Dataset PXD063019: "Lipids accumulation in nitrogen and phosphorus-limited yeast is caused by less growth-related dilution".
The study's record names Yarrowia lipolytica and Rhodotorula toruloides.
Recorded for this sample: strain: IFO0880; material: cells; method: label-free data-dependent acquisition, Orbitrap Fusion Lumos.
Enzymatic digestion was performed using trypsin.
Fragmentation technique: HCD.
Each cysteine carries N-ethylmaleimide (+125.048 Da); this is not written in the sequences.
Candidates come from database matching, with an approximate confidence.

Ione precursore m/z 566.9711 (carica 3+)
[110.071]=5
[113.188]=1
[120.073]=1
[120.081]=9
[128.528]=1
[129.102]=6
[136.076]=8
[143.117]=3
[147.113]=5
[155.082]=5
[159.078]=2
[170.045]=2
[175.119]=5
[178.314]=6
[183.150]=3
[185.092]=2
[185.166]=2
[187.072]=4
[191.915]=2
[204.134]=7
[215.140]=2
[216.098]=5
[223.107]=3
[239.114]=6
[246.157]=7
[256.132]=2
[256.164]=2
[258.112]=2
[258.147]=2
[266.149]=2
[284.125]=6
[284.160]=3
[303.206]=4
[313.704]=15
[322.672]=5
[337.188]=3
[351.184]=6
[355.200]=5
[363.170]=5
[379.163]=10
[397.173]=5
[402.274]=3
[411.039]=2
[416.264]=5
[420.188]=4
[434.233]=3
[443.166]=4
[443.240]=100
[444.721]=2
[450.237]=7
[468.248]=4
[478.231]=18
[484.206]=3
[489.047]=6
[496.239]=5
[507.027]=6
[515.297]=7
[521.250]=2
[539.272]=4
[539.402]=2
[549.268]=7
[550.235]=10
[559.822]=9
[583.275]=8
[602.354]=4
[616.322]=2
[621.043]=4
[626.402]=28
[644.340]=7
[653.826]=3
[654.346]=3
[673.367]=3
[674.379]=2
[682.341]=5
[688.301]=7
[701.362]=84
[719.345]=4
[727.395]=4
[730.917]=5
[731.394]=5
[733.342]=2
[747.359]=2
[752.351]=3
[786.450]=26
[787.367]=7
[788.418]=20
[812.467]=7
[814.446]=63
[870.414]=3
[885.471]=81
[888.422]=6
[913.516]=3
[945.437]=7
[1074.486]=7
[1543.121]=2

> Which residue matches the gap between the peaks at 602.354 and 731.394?
gap=129.040; residue=glutamate (E); residue mass=129.043

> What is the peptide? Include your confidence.
RTSAVEGLPGEAEVVGK
Estimated confidence: firm

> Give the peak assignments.
| m/z | ion |
|---|---|
| 129.102 | y1-H2O+ |
| 147.113 | y1+ |
| 155.082 | internal PG |
| 159.078 | internal SA |
| 187.072 | internal EG |
| 204.134 | y2+ |
| 256.164 | internal VVG |
| 258.112 | internal GEA |
| 258.147 | b5++ |
| 284.125 | internal PGE |
| 303.206 | y3+ |
| 322.672 | b6++ |
| 351.184 | b7++ |
| 402.274 | y4+ |
| 434.233 | y9-H2O++ |
| 443.240 | y9++ |
| 484.206 | internal PGEAE |
| 515.297 | b5+ |
| 583.275 | internal PGEAEV |
| 602.354 | y6+ |
| 644.340 | b6+ |
| 673.367 | a7+ |
| 701.362 | b7+ |
| 731.394 | y7+ |
| 786.450 | a8+ |
| 788.418 | y8+ |
| 814.446 | b8+ |
| 885.471 | y9+ |

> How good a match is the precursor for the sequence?
The deviation from the calculated m/z of 566.9722 is -2.0 ppm.

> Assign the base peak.
The peak at m/z 443.240 comes from y9++, that is, the last 9 residues (PGEAEVVGK), charge 2+.